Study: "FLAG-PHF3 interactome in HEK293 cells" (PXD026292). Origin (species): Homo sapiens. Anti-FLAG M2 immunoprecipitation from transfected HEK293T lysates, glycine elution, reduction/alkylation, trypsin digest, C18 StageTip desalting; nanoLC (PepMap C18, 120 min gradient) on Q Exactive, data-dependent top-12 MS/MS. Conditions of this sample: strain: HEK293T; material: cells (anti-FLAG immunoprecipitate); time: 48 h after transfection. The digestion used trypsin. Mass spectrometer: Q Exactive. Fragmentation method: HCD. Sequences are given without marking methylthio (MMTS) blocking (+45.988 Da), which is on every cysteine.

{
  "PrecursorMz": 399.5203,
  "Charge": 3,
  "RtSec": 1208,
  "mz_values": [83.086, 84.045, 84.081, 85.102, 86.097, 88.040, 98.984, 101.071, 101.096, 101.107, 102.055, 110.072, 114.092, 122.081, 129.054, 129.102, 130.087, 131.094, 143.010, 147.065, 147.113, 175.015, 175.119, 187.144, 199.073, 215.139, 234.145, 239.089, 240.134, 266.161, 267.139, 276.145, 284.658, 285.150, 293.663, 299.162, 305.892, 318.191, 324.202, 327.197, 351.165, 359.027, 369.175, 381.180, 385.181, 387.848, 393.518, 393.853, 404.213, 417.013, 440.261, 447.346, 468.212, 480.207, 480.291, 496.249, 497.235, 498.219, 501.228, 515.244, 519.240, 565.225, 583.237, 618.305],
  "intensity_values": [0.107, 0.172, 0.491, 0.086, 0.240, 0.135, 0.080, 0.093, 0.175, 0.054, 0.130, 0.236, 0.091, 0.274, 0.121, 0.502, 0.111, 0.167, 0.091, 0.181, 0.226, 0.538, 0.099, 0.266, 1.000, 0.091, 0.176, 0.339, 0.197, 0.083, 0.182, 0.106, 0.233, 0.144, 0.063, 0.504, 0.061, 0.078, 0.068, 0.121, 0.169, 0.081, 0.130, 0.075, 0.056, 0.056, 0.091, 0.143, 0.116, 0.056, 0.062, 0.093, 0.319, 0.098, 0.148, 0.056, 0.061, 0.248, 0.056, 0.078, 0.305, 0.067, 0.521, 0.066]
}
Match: QKEEVDSM[+15.9949]SK - high
Modifications: oxidation on M8 | Chemical formula: C47H81N13O21S | Monoisotopic mass: 1195.5391 Da | Error: +0.0 ppm | Source protein: PHD finger protein 3 (PHF3, Q92576) | Protein's organism: Homo sapiens | Stretches of unproven order: Q1-E4
Ion assignments:
Imm-E-H2O 84.045
Imm-K-NH3 84.081
Imm-D 88.040
a1 101.071
Imm-K 101.107
Imm-E 102.055
y1-H2O 129.102
y1-NH3 130.087
y1 147.113
y2 234.145
b2-NH3 240.134
b3-NH3 369.175
y3 381.180
p-H2O+++ 393.518
y4-CH4SO 404.213
y4 468.212
b4-H2O 497.235
b4-NH3 498.219
b4 515.244
y5-CH4SO 519.240
y5-H2O 565.225
y5 583.237
y6-CH4SO 618.305